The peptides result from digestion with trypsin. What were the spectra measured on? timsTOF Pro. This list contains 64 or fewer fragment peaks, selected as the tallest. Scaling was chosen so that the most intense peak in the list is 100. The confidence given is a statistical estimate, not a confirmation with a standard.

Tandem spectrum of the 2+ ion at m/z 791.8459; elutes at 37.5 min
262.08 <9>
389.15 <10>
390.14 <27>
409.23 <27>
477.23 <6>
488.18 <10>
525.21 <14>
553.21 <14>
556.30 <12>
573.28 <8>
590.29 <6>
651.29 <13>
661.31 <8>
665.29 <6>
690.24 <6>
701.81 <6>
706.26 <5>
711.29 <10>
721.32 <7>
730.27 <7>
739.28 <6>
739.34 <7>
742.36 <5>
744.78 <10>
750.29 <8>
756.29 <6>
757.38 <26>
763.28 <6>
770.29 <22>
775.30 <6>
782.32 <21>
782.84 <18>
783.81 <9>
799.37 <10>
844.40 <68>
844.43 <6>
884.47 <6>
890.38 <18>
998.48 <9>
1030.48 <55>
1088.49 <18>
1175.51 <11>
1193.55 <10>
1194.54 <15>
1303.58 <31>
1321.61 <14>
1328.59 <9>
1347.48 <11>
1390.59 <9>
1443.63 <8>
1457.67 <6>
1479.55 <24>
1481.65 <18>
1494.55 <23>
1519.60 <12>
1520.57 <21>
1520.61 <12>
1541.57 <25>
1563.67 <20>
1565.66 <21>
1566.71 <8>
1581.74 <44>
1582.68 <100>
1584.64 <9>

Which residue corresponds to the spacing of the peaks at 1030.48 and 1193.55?
Gap 163.07: tyrosine (Y), residue mass 163.06.

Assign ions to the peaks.
262.08,b2
390.14,b3
409.23,y3
525.21,a4
553.21,b4
556.30,y4
661.31,y10(2+)
711.29,a5
739.28,b5
757.38,y6
782.84,precursor-H2O(2+)
844.40,y7
1030.48,y8
1193.55,y9
1303.58,y10-H2O
1321.61,y10
1390.59,b11-H2O
1481.65,y11
1582.68,precursor

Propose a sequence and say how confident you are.
TC(+57.02)QYWSSNFPHR (99%)

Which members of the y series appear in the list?
y3, y4, y6, y7, y8, y9, y10 and y11.

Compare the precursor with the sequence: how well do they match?
Error -0.7 ppm vs. calculated m/z 791.8464.

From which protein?
Prothrombin (f2, A0A8K9UFT4, Oncorhynchus mykiss), residues 137 to 148; number of other genes with the same peptide: 4.

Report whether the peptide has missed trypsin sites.
Zero.